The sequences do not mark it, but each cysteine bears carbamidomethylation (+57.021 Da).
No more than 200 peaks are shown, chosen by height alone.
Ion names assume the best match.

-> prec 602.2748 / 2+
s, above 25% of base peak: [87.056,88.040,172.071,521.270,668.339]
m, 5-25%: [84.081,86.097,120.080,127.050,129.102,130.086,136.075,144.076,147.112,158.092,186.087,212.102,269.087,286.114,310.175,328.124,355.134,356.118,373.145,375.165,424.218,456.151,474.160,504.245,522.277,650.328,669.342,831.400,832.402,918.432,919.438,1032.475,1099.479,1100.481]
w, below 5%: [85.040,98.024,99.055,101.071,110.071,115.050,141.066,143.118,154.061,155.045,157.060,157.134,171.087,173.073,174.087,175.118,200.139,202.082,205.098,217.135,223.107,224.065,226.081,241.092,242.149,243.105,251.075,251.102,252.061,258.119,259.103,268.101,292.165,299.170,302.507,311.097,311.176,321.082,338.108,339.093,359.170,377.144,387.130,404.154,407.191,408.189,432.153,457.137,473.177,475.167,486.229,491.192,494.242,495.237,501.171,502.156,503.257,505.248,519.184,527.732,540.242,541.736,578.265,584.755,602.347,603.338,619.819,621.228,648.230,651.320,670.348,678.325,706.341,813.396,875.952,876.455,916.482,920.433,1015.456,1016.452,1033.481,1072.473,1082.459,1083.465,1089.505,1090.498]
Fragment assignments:
y1	147.112
y2	310.175
y3	424.218
y4	521.270
y5	668.339
y6	831.400
y7	918.432
y8	1032.475
y9	1089.505
b2	172.071
b3	286.114
b4	373.145
y1-H2O	129.102
y1-NH3	130.086
y2-H2O	292.165
y3-NH3	407.191
y4-H2O	503.257
y4-NH3	504.245
y8-NH3	1015.456
y9-NH3	1072.473
b2-H2O	154.061
b2-NH3	155.045
b3-H2O	268.101
b3-NH3	269.087
b4-H2O	355.134
b4-NH3	356.118
b5-NH3	519.184
a1	87.056
a2	144.076
a3	258.119
int(NS-CO)	174.087
int(NS)	202.082
int(PN)	212.102
int(SY-CO)	223.107
int(GNS-H2O)	241.092
int(SY)	251.102
int(GNS)	259.103
int(FPN)	359.170
int(PNY)	375.165
int(YFP)	408.189
imm. K-NH3	84.081
imm. F	120.080
imm. Y	136.075
b2 13C	173.073
y2 13C	311.176
y4-NH3 13C	505.248
y4 13C	522.277
y5 13C	669.342
y5 13C2	670.348
y6 13C	832.402
y7 13C	919.438
y7 13C2	920.433
y8-NH3 13C	1016.452
y8 13C	1033.481
Matches:
#1 NGNSYFPNYK - firm
Monoisotopic mass: 1202.5356 Da
Intensity explained: 69%
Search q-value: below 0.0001
Source protein: Uncharacterized protein (100118565, A0A7M6UW47)
Measured neutral mass: 1202.535 Da

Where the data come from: The material is from Nasonia vitripennis. The enzyme used for digestion was trypsin. MS instrument: Q Exactive HF.